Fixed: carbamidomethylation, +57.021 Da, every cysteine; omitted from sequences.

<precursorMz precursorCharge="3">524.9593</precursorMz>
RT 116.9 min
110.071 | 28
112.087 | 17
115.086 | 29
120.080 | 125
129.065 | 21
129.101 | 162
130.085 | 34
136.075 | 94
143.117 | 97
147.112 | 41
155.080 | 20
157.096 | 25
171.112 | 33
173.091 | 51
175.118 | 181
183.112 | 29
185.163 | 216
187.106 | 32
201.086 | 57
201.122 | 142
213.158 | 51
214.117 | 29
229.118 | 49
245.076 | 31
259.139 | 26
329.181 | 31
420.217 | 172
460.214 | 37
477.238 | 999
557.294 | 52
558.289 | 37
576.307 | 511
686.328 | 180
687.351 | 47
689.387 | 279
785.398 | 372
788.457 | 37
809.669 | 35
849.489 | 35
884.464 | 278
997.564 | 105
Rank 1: KAEIDEVVLVGGSTR (99%)
Modified residues: none
Calculated mass: 1571.8519 Da
Mass error: +2.7 ppm
Matched intensity: 86%
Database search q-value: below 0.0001
From protein: Uncharacterized protein (PANT1444_LOCUS8548, A0A7S0EII7)
Residues: 368-382
Organism: Phaeocystis antarctica
Precursor neutral mass: 1571.856 Da
Marked peaks: [(175.118, "y1+"), (420.217, "y4+"), (477.238, "y5+"), (576.307, "y6+"), (689.387, "y7+"), (788.457, "y8+"), (329.181, "b3+"), (557.294, "b5+"), (686.328, "b6+"), (785.398, "b7+"), (884.464, "b8+"), (997.564, "b9+"), (259.139, "y2-NH3+"), (460.214, "y5-NH3+"), (558.289, "y6-H2O+"), (183.112, "b2-NH3+"), (129.101, "int. VG-CO"), (157.096, "int. VG"), (173.091, "int. AE-CO"), (185.163, "int. VL-CO"), (201.086, "int. AE"), (201.122, "int. ID-CO"), (213.158, "int. VL"), (214.117, "int. VGG"), (229.118, "int. ID"), (245.076, "int. DE"), (112.087, "imm. R-NH3")]

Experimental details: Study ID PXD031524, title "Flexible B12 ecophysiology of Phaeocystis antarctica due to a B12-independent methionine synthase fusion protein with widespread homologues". This one is from Phaeocystis antarctica. Protein cleavage by trypsin. The mass spectrometer used for acquisition was Q Exactive.